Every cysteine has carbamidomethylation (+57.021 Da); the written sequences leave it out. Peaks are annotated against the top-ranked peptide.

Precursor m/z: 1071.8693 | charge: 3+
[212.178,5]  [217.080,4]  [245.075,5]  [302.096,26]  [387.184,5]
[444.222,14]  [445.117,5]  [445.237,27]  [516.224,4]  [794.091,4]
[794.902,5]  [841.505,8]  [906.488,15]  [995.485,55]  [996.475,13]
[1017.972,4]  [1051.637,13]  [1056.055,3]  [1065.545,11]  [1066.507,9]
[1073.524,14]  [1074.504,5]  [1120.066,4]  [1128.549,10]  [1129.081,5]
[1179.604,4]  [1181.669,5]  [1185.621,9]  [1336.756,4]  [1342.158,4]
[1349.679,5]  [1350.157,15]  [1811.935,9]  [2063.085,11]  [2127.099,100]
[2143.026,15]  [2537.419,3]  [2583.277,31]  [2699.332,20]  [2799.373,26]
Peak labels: y7 at 841.505, y9 +PL at 1051.637, y12 +GVE at 1336.756, y16²⁺ at 906.488, y19 +PAM[Oxidation] at 2127.099, y25²⁺ at 1349.679, y26 +T at 2799.373, b2 +DE at 245.075, b3 +G at 302.096, b5 +LT at 516.224, y19-CH4SO at 2063.085, y20-NH3²⁺ at 1120.066, a2 at 217.080
Peptide matches: {"DEGLTNGGTLEPAM[Oxidation]PNTYGVEPLPQEVLKK": "highly likely, 90%"}
Modifications: oxidation on M14 | Precursor mass error: -1.6 ppm | Intensity explained: 42% | Cleavages seen: 9 of 29 | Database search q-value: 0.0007 | Source protein: DNA replication licensing factor MCM2 (Mcm2, P97310) | Taxon: Mus musculus | Neutral mass: 3212.586 Da | Order not shown by the fragments: D1-E2, N6-E11, P12-M14, P15-Y18, G19-E21, P22-L23, P24-K30

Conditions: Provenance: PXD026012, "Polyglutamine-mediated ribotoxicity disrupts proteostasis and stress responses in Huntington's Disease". The study covers Homo sapiens and Mus musculus. Experimental condition: method: HCD, Orbitrap MS/MS peak list (MaxQuant). Enzyme used for proteolysis: trypsin. Multiply charged fragments may be listed at their singly charged m/z, since the data were charge-deconvoluted.